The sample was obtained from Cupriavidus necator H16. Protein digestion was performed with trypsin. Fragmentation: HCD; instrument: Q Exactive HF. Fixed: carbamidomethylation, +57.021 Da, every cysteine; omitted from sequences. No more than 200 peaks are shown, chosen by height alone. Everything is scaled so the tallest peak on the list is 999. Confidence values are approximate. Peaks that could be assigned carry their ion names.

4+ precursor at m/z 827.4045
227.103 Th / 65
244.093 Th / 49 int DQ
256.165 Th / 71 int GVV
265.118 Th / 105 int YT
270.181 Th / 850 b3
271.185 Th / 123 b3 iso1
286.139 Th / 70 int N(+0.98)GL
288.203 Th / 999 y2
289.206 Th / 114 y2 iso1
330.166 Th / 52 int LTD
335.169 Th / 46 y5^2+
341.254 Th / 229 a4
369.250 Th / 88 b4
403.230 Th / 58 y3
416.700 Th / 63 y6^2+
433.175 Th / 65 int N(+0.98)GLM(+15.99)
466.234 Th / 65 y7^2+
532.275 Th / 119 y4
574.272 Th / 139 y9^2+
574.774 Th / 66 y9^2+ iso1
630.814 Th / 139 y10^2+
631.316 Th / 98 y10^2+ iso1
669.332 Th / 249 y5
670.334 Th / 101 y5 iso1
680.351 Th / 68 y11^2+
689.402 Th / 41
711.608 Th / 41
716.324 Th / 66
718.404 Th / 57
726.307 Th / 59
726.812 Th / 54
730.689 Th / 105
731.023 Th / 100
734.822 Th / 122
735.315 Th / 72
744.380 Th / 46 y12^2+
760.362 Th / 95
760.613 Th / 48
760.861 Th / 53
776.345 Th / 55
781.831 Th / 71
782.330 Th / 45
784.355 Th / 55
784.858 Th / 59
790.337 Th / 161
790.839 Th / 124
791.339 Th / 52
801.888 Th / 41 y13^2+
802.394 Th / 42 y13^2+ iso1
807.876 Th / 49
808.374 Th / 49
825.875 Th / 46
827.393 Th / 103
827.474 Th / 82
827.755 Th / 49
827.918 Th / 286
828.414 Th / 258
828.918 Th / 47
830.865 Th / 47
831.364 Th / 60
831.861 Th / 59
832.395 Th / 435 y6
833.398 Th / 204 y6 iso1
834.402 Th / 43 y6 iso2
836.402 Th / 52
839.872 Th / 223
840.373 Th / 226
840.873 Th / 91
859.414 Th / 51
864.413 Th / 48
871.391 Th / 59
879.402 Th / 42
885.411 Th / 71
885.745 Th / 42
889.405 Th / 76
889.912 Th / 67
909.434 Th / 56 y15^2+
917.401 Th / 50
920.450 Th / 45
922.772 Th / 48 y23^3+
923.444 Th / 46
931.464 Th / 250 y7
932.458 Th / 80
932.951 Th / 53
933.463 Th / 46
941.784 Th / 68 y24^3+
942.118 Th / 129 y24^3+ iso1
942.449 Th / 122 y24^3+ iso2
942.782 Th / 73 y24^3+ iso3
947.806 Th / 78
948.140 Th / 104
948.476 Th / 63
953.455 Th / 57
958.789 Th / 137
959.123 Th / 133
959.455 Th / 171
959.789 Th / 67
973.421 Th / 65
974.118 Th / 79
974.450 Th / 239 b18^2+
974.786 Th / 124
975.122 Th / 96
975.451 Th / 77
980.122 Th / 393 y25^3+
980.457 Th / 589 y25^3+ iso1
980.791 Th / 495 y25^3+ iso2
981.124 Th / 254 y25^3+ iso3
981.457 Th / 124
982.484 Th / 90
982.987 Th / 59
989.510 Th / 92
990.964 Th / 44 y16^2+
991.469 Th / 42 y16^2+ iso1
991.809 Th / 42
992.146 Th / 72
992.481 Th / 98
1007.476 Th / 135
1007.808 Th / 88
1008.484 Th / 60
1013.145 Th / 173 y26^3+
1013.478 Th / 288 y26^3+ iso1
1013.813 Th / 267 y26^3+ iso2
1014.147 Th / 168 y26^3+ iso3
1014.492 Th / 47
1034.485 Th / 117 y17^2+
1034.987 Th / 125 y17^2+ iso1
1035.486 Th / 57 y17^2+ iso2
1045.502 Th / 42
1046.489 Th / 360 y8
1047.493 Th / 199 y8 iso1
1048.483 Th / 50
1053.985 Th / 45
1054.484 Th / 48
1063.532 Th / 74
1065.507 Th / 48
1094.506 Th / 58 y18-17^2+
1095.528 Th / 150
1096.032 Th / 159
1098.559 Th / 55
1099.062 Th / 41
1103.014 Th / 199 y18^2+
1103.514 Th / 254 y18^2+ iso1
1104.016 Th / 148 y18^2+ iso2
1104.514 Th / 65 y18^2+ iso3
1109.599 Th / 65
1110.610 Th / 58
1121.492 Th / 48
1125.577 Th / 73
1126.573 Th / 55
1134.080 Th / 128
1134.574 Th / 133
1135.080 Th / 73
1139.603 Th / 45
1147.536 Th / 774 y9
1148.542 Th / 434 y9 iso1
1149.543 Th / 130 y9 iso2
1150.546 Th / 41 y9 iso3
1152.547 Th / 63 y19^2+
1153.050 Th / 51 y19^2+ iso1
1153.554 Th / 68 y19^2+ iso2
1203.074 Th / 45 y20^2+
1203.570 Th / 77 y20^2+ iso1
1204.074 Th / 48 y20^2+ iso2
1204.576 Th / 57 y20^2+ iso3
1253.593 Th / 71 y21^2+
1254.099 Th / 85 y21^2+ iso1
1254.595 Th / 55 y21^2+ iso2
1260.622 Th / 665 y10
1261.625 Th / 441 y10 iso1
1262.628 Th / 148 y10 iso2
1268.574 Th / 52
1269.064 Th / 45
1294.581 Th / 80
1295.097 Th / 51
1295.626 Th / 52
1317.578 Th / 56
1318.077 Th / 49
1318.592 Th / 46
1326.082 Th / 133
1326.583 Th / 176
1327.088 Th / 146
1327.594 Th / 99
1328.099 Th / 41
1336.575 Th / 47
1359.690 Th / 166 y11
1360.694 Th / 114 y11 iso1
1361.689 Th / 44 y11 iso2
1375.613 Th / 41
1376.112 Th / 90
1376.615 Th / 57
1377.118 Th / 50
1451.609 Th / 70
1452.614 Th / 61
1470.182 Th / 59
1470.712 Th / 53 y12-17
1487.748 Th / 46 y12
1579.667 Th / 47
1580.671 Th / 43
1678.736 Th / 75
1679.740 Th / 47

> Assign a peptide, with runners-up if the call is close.
LGVVN(+0.98)GLM(+15.99)TTVHSYTNDQVLTDVYHEDLR, probability 0.95

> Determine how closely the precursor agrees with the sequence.
The calculated value is m/z 827.4041, and the resulting error is +0.4 ppm.